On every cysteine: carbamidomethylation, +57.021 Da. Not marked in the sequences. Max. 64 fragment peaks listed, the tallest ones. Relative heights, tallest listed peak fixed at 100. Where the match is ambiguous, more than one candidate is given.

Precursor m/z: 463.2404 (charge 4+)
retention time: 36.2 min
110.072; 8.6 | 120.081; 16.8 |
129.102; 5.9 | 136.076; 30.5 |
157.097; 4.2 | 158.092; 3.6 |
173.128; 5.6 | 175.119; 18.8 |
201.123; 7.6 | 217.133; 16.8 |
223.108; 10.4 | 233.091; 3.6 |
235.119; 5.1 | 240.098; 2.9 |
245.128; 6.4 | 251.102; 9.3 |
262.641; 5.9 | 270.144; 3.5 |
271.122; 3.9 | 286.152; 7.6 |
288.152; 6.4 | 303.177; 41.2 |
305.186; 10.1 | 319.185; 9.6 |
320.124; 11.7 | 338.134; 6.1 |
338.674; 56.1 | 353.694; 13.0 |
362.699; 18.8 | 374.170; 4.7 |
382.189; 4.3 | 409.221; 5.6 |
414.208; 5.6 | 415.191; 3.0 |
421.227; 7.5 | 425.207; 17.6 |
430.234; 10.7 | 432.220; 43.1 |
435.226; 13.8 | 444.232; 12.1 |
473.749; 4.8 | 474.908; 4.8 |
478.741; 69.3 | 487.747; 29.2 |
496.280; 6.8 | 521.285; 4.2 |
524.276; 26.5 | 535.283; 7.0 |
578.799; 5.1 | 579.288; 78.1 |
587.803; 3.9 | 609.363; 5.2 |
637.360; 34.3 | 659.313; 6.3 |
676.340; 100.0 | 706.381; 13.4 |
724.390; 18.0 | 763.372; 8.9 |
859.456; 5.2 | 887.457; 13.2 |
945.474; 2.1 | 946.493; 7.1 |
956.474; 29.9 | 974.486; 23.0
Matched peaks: 175.119 = y1 | 303.177 = y2 | 432.220 = y3 | 579.288 = y4 | 676.340 = y5 | 338.674 = y5^2 | 763.372 = y6 | 382.189 = y6^2 | 288.152 = b2 | 425.207 = b3 | 524.276 = b4 | 262.641 = b4^2 | 637.360 = b5 | 319.185 = b5^2 | 724.390 = b6 | 362.699 = b6^2 | 887.457 = b7 | 444.232 = b7^2 | 974.486 = b8 | 487.747 = b8^2 | 587.803 = b10^2 | 158.092 = y1-17 | 286.152 = y2-17 | 414.208 = y3-18 | 415.191 = y3-17 | 659.313 = y5-17 | 945.474 = y8-18 | 271.122 = b2-17 | 706.381 = b6-18 | 353.694 = b6-18^2 | 435.226 = b7-18^2 | 956.474 = b8-18 | 478.741 = b8-18^2 | 535.283 = b9-18^2 | 578.799 = b10-18^2 | 496.280 = a4 | 609.363 = a5 | 859.456 = a7 | 946.493 = a8 | 173.128 = int(IS-28) | 201.123 = int(IS) | 217.133 = int(PF-28) | 223.108 = int(SY-28) | 233.091 = int(SY-18) | 245.128 = int(PF) | 251.102 = int(SY) | 320.124 = int(SYS-18) | 338.134 = int(SYS) | 374.170 = int(PFE) | 110.072 = Imm-H | 120.081 = Imm-F | 136.076 = Imm-Y
ID: MRHVISYSLSPFEQR - 0.99
Molecular formula: C82H128N24O23S
Calculated monoisotopic mass: 1848.9305 Da
Mass error: +1.1 ppm
Share of listed intensity explained: 93%
Bonds covered: 13 of 14
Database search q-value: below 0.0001
Protein: Cytochrome b-c1 complex subunit 8 (UQCRQ, O14949)
Species: Homo sapiens

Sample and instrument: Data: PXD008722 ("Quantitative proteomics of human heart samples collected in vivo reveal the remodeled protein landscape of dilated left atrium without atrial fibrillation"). The sample analysed here came from Homo sapiens. Conditions of this sample: material: right atrium biopsy; clinical group: mitral valve regurgitation; fraction: 5. Cleaved with trypsin. For these measurements the instrument was Q Exactive and fragmentation was done by HCD.